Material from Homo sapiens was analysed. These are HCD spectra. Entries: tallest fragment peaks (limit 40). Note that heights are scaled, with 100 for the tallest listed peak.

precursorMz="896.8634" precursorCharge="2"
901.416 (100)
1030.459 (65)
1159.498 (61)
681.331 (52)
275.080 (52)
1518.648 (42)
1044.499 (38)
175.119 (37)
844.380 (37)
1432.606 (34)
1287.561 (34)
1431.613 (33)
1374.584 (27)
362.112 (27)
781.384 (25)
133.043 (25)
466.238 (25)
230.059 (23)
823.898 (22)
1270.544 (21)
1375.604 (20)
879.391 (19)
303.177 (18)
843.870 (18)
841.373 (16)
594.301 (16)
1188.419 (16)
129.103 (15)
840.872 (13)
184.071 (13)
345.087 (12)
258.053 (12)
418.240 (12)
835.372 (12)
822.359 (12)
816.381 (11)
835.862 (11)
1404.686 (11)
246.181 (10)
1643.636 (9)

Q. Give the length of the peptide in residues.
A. A total of 15 residues.

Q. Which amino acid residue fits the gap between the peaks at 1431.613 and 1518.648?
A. Taking the difference yields 87.035, in agreement with serine (S), residue mass 87.032.

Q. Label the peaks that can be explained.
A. [(901.416, "y7"), (1030.459, "y8"), (1159.498, "y9"), (681.331, "y5"), (275.080, "b2"), (1518.648, "y13"), (175.119, "y1"), (1432.606, "y12 iso1"), (1287.561, "y10"), (1431.613, "y12"), (1374.584, "y11"), (362.112, "b3"), (133.043, "a1"), (466.238, "y3"), (1270.544, "y10-NH3"), (303.177, "y2"), (594.301, "y4"), (345.087, "b3-NH3"), (258.053, "b2-NH3")]

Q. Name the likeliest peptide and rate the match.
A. C[Carbamidomethyl]NSGSQEEGYSQYQR
Conf.: very high

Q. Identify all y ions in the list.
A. y1, y2, y3, y4, y5, y7, y8, y9, y10, y11, y12 and y13.

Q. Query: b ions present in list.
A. b2 and b3.